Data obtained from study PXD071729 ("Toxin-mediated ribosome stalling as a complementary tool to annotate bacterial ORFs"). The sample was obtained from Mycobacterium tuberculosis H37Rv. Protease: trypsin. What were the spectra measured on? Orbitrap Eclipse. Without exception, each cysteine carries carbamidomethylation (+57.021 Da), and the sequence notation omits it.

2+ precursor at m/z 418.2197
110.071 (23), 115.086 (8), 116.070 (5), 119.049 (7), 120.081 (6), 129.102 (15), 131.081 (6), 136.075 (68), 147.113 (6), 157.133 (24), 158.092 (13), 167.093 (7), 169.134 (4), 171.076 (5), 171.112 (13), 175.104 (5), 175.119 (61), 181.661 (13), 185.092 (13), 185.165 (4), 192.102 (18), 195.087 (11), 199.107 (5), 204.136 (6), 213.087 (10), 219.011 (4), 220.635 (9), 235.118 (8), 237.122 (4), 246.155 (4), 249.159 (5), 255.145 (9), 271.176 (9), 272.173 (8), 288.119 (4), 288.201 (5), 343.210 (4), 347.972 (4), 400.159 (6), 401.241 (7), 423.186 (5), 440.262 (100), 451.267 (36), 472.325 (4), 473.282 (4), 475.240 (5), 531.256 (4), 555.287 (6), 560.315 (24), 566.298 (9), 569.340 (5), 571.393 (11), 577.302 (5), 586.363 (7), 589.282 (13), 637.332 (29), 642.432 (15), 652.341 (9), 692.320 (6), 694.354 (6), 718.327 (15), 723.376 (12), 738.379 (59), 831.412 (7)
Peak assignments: immonium Y = 136.075, y1-NH3 = 158.092, a2 = 171.112, y1 = 175.119, b2 = 199.107, y2-NH3 = 271.176, int. TAD = 288.119, y2 = 288.201, y3 = 451.267, y4 = 566.298, y5 = 637.332, y6 = 738.379
Candidates:
- PTADYLR (very strong, 99%)
PTMs: none; Monoisotopic mass: 834.4236 Da; Mass error: +1.5 ppm; Bond coverage: 6 of 6; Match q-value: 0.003; From protein: Protein translocase subunit SecY (secY, P9WGN3); Location: 364-370; Measured neutral mass: 834.425 Da